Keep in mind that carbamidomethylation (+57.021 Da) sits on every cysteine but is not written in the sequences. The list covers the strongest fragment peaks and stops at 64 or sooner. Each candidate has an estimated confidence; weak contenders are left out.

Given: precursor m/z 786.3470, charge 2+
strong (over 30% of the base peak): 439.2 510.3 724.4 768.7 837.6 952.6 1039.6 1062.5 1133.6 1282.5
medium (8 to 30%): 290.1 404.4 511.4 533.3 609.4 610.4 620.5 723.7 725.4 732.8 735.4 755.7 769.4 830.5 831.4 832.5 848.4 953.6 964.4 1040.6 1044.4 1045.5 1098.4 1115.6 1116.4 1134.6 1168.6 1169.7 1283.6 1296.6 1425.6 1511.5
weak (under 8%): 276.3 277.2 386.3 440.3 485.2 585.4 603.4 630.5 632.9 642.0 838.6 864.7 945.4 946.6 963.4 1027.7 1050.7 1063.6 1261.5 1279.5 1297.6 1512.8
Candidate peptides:
#1 AW(diox)NESDLDVAYEK (90%)
Mods: dioxidation on W2 | Chemical formula: C68H98N16O27 | Bond coverage: 11 of 12 | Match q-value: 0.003 | From protein: RelA-associated inhibitor (PPP1R13L, Q8WUF5) | Position in protein: 249-261 | Observed mass: 1570.679 Da | Residues whose order the peaks leave open: A1-W2
Ions assigned: y9 1039.6; y4 510.3; y6 724.4; y3 439.2; y11 1282.5; b9 1062.5; y8 952.6; y7 837.6; b10 1133.6; y5 609.4; y9 13C 1040.6; y11 13C 1283.6; b9-NH3 1045.5; y10 1168.6; y4 13C 511.4; b4 533.3; b10 13C 1134.6; b7-NH3 831.4; b10-NH3 1116.4; y8 13C 953.6; y10 13C 1169.7; b7 848.4; y6 13C 725.4; b6 735.4; b12 1425.6; b7-H2O 830.5; b10-H2O 1115.6; b11 1296.6; b5 620.5; y5 13C 610.4; b7-NH3 13C 832.5; b3 404.4; b2 290.1; b9 13C 1063.6; y11-H2O++ 632.9; y7 13C 838.6; y2 276.3; b8 963.4; b11-NH3 1279.5; y11++ 642.0; b8-H2O 945.4; y3 13C 440.3; b11 13C 1297.6; b5-NH3 603.4; b3-H2O 386.3

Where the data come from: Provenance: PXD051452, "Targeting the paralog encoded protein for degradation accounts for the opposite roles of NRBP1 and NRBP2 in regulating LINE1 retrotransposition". The sample comes from Homo sapiens. The sample: strain: MCF-7; material: cells; extract: immunoprecipitate, in-gel trypsin digest. Digestion was done with trypsin. Expect fragment mass errors of up to 0.5 m/z.